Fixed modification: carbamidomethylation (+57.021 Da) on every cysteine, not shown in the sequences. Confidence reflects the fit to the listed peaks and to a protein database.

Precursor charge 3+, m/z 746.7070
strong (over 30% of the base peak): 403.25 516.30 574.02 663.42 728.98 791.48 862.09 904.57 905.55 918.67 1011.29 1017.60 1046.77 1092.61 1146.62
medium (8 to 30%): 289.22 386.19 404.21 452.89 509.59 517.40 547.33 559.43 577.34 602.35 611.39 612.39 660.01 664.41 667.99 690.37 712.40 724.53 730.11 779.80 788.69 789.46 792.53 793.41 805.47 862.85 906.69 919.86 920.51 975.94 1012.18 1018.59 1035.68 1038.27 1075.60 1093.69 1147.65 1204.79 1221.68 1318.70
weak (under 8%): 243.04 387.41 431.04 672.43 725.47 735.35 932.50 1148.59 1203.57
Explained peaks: nothing assigned
Likeliest peptide: no confident match

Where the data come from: Sample organism: Saccharomyces cerevisiae. Sample conditions: material: Snf2-GFP affinity purification; extract: GFP nanobody pull-down, in-gel trypsin digest. Peptides were produced with trypsin as the protease. The instrument in this experiment was Orbitrap Fusion. Fragments were measured at unit resolution, so match them within 0.5 m/z.